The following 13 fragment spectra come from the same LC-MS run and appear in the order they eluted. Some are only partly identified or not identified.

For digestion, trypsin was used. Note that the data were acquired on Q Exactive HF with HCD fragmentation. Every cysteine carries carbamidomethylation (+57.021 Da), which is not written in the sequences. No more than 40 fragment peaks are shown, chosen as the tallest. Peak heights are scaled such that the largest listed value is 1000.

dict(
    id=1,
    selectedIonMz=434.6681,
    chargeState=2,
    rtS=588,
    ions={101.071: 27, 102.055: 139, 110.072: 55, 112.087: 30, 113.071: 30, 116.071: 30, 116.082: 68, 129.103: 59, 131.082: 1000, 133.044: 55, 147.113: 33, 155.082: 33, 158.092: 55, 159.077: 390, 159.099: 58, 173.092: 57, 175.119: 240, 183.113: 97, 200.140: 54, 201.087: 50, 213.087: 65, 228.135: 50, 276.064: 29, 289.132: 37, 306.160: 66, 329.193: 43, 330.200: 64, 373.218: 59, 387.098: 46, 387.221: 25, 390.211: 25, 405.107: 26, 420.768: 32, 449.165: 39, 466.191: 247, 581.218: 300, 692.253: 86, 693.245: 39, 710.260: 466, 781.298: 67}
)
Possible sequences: unknown

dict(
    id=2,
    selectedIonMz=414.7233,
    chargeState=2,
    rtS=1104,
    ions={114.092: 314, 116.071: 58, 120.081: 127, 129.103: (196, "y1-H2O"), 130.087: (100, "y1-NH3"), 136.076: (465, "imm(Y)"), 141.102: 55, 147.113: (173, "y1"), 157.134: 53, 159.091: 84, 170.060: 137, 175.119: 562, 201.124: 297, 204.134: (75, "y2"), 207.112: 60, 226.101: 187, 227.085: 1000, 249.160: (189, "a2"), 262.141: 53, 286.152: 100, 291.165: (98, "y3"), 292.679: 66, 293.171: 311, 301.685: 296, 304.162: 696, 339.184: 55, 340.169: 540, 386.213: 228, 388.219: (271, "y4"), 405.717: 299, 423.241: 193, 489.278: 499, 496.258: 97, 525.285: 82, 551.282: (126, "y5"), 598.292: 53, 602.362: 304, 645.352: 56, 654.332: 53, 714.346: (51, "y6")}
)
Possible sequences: {"IYYPSGK at M+1": 0.90}

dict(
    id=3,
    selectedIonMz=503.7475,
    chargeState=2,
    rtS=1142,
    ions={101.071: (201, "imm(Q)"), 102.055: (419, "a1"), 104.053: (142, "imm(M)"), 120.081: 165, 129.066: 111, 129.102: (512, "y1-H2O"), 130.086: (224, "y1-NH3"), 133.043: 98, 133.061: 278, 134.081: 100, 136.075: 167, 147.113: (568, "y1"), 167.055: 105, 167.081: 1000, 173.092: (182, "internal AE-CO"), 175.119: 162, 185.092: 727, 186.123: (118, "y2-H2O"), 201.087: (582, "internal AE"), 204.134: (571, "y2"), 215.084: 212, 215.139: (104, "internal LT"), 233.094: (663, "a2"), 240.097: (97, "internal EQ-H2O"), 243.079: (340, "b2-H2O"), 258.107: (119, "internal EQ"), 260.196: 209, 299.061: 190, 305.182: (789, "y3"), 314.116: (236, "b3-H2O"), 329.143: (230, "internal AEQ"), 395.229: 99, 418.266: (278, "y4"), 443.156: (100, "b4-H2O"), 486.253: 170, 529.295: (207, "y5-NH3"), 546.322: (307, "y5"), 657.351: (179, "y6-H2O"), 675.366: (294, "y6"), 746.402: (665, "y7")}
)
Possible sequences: {"EMAEQLTGK": 0.99}

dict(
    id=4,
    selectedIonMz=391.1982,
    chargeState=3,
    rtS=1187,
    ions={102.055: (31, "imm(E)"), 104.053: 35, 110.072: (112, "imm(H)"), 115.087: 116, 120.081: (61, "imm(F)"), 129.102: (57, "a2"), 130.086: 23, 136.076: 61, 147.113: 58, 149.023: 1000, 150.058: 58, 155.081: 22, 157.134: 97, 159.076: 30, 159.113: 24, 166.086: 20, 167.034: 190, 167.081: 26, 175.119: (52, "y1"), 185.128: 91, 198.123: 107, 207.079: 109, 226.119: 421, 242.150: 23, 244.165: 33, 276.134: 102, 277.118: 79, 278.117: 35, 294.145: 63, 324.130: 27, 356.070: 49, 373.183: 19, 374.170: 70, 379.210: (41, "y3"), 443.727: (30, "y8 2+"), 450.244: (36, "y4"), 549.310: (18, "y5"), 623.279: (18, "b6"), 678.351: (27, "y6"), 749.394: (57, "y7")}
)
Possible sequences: {"VGEHAEVAGFR": 0.90}

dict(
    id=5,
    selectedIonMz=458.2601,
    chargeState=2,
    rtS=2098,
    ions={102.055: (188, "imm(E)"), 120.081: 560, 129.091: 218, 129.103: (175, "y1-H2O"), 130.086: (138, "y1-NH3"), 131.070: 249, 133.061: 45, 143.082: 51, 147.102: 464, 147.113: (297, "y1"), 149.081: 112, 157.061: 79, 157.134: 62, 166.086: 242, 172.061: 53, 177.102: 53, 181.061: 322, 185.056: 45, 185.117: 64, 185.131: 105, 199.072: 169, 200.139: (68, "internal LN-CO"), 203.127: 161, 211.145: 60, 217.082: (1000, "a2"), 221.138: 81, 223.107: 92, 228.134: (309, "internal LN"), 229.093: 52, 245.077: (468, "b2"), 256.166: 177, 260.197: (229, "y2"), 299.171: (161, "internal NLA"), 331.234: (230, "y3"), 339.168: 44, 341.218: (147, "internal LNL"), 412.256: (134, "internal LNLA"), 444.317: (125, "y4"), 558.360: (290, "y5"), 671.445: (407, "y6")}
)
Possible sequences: {"DELNLALK": 0.99}

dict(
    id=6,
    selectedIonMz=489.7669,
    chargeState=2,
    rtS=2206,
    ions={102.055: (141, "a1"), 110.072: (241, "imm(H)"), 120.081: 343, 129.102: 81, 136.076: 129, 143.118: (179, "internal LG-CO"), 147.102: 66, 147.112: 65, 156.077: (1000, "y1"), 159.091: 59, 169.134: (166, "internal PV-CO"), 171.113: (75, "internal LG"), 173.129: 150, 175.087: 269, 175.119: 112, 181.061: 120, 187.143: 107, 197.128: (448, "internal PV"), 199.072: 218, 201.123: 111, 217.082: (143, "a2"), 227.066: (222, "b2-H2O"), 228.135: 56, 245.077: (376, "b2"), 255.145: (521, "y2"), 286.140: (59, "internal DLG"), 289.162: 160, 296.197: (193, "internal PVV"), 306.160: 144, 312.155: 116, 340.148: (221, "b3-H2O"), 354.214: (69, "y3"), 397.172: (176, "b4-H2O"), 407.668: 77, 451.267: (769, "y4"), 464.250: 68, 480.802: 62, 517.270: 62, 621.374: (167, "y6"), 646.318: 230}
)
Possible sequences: {"EDLGIPVVH": 0.99}

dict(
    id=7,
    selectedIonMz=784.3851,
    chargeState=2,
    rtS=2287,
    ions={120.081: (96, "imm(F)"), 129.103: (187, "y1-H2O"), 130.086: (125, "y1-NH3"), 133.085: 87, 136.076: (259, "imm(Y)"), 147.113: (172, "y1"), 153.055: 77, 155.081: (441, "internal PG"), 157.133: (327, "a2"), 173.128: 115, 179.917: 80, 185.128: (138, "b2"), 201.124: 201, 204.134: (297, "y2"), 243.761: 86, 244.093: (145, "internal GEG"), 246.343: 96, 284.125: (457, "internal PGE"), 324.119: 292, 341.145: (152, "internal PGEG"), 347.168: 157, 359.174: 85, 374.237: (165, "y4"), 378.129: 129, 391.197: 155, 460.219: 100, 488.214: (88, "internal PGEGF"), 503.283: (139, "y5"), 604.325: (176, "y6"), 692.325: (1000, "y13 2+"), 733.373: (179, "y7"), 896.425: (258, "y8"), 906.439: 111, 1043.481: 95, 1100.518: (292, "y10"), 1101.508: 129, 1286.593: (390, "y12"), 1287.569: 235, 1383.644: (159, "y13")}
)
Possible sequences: {"LAPGEGFYETEGLGK": 0.99}

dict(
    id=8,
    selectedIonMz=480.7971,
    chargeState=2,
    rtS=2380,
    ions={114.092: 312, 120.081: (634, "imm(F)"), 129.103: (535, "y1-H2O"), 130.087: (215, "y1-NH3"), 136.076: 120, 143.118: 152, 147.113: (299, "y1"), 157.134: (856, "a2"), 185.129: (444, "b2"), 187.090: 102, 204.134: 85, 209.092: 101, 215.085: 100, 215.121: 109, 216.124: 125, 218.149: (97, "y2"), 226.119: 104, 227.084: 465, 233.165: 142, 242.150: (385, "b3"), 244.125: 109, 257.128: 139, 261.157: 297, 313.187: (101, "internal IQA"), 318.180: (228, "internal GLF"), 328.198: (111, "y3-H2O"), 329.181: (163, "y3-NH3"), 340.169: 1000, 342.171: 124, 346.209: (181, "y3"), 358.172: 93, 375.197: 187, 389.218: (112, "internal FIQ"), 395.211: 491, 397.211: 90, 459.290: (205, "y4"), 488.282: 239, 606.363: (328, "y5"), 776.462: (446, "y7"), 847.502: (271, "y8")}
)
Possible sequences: {"LAGLFIQAK": 0.99}

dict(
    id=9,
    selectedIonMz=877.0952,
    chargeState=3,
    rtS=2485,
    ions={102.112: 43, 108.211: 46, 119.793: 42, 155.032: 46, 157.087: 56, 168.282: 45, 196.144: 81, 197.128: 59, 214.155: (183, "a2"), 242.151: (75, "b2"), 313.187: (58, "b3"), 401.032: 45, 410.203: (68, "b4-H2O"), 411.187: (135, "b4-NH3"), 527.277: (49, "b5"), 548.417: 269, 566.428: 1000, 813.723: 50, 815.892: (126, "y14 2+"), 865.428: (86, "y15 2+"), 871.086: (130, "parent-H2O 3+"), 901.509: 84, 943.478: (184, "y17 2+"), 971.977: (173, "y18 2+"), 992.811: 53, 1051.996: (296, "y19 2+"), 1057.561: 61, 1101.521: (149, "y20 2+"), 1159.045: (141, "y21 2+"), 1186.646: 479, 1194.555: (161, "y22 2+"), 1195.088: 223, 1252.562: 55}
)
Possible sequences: {"QLADVCGGVVGATRPATEDEW[Dioxidation]IPR": 0.30}

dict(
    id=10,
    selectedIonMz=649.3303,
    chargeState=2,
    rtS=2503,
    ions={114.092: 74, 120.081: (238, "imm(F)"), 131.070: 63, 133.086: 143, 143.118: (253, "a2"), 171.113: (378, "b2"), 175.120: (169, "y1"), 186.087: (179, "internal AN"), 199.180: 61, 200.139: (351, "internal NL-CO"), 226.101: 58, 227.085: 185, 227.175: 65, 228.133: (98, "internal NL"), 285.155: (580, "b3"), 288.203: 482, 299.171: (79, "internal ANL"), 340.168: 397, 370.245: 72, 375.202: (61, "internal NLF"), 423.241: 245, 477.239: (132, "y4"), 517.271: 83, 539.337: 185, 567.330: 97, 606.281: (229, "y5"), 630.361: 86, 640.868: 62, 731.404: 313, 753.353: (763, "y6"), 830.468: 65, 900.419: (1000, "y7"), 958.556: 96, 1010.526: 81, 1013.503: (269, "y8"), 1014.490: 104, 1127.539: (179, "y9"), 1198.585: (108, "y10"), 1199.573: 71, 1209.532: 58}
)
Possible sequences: {"VANLFFENSTR": 0.99}

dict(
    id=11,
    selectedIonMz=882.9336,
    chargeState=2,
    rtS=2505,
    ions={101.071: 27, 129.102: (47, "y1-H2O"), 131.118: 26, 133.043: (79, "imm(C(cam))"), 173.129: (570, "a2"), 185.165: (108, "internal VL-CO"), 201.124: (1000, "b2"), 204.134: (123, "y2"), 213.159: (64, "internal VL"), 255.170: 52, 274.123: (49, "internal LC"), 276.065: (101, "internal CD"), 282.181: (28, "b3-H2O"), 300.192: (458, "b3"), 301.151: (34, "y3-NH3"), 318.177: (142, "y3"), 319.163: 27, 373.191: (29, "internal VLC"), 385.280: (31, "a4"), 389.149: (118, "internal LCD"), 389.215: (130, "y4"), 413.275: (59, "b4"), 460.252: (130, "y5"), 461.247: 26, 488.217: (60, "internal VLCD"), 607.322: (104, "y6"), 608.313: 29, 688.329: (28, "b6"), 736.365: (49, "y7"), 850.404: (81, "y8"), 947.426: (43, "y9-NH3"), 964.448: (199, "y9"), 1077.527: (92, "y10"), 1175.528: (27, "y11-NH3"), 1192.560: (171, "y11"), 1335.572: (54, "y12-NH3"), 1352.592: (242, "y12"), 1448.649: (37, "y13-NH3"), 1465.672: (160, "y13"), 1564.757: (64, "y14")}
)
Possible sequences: {"TVVLCDINNEFAANGK": 0.99}

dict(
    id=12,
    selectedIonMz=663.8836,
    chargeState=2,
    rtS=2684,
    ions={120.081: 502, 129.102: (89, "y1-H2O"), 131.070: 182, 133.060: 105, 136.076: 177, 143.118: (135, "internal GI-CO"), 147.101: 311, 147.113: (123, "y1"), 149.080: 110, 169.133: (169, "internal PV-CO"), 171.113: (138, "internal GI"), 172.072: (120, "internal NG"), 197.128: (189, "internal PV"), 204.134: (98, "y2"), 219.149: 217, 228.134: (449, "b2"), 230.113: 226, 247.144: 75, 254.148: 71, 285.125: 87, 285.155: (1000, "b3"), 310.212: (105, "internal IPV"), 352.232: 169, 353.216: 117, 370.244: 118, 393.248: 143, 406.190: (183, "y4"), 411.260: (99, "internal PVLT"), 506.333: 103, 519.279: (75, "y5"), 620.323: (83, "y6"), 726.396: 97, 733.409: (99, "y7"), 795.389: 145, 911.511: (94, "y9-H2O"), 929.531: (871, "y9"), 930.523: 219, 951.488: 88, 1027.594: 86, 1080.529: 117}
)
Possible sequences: {"INGIPVLTISN[Deamidated]GK": 0.95}

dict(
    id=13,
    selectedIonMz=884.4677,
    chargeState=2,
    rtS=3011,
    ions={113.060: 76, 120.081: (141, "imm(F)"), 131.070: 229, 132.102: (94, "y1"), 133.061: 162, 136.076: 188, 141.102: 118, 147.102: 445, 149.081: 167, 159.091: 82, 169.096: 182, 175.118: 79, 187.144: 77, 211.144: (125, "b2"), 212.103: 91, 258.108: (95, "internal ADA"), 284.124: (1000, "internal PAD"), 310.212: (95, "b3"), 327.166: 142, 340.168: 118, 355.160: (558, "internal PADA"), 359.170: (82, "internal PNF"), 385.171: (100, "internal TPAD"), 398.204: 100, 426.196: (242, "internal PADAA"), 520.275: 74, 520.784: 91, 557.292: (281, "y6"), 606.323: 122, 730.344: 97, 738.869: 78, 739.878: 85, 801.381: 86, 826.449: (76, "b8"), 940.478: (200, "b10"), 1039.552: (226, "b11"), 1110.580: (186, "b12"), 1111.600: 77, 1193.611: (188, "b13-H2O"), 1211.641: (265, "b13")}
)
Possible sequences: {"LPVPNFSAGGVATPADAAL": 0.90}